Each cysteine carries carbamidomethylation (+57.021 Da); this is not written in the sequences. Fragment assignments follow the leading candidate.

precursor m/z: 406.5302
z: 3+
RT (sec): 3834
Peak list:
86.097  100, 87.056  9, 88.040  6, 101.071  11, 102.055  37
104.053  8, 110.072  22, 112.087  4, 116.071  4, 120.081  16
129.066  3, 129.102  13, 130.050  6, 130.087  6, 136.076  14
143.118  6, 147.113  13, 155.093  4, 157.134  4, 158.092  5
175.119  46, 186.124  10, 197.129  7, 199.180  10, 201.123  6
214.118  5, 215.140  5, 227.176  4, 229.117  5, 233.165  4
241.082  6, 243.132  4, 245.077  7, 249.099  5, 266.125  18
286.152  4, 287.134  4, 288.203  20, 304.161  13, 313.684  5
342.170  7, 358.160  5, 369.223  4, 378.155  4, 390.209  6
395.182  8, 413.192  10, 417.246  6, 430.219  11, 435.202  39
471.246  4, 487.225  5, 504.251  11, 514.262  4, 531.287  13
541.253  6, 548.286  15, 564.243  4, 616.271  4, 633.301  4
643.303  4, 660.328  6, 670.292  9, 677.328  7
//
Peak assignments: 175.119 -> y1, 304.161 -> y2, 435.202 -> y3, 548.286 -> y4, 677.328 -> y5, 266.125 -> b2, 413.192 -> b3, 541.253 -> b4, 670.292 -> b5, 158.092 -> y1-NH3, 286.152 -> y2-H2O, 287.134 -> y2-NH3, 249.099 -> b2-NH3, 395.182 -> b3-H2O, 215.140 -> int. EL-CO, 243.132 -> int. EL, 86.097 -> immonium L/I, 101.071 -> immonium Q, 102.055 -> immonium E, 104.053 -> immonium M, 110.072 -> immonium H, 112.087 -> immonium R-NH3, 120.081 -> immonium F
Best match: HQFQELMER - 99%
Monoisotopic mass: 1216.5659 Da
Precursor mass error: +2.4 ppm
Matched intensity: 59%
Cleavages seen: 7 of 8
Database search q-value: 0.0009
Order taken from the database: H1-Q2

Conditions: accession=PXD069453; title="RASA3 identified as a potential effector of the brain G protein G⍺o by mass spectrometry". Source organism: Mus musculus. The sample: material: whole brain lysate immunoprecipitate; treatment: control IgG IP; extract: gel plug in-gel tryptic digest. Enzyme: trypsin. Instrument: Q Exactive Plus (fragmentation by HCD).